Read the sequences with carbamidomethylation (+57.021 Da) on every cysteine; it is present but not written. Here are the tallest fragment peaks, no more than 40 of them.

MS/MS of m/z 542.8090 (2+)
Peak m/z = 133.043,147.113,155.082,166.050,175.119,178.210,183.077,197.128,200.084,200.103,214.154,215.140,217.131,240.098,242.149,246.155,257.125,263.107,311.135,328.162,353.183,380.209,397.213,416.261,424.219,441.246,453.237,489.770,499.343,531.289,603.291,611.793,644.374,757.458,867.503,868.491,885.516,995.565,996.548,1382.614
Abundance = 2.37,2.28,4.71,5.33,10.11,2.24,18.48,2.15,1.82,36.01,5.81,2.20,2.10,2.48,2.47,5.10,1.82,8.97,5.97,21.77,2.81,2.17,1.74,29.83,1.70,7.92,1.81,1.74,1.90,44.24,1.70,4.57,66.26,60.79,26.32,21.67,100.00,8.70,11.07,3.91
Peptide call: AQQLIDAVAR (confidence 99%)
Modifications: none
Theoretical neutral mass: 1083.6037 Da
Explained intensity: 89%
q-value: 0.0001
Protein: Ectonucleoside triphosphate diphosphohydrolase 5 isoform X1 (LOC113503203, A0A7E5WJK3)
Precursor neutral mass: 1083.603 Da
Order not fixed by the main ion series: A1-Q2, A7-V8
Peak identities: 885.516 y8 | 644.374 y6 | 757.458 y7 | 531.289 y5 | 200.103 b2 | 416.261 y4 | 867.503 y8-H2O | 328.162 b3 | 868.491 y8-NH3 | 183.077 b2-NH3 | 996.548 y9-NH3 | 175.119 y1 | 995.565 y9-H2O | 441.246 b4 | 311.135 b3-NH3 | 214.154 internal-QL-CO | 246.155 y2 | 242.149 internal-QL | 257.125 internal-QQ | 424.219 b4-NH3

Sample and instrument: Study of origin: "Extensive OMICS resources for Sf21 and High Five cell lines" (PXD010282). The study covers Spodoptera frugiperda and Trichoplusia ni. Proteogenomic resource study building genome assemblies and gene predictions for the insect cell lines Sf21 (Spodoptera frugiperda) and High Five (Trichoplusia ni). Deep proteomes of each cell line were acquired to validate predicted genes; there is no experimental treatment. Sample conditions: strain: High Five; material: cells; extract: tryptic peptides, high pH reversed-phase prefractionated; method: MaxQuant Andromeda peak list, HCD FTMS. Protein cleavage by trypsin. The software merged each recognised isotope cluster into one peak at charge 1.